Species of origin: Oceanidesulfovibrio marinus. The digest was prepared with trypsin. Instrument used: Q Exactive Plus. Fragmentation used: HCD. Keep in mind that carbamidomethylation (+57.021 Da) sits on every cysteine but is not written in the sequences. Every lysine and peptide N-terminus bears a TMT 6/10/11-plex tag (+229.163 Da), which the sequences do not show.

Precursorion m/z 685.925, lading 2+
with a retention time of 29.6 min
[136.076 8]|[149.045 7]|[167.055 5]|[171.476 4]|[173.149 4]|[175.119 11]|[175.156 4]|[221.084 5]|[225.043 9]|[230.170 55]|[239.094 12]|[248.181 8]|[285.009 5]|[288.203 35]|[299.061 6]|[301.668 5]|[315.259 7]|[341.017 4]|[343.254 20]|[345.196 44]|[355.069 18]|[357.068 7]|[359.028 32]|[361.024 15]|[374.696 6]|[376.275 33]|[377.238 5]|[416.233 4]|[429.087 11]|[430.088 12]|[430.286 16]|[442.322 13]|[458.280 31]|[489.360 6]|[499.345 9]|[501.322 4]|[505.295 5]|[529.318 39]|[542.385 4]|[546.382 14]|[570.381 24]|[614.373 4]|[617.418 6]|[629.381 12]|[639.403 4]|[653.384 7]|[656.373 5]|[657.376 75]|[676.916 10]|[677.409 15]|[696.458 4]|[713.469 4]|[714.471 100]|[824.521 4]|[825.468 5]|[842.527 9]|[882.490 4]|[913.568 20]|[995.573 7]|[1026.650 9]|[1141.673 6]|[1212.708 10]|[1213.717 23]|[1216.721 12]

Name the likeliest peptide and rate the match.
DIAQPAGLK (prob. 99%)

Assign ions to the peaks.
376.275 = y1 | 489.360 = y2 | 546.382 = y3 | 617.418 = y4 | 714.471 = y5 | 842.527 = y6 | 913.568 = y7 | 1026.650 = y8 | 345.196 = b1 | 458.280 = b2 | 529.318 = b3 | 657.376 = b4 | 825.468 = b6 | 882.490 = b7 | 995.573 = b8 | 430.286 = a2 | 501.322 = a3 | 629.381 = a4 | 676.916 = precursor-H2O(2+) | 677.409 = precursor-NH3(2+) | 230.170 = tag ion

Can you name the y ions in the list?
y1, y2, y3, y4, y5, y6, y7 and y8.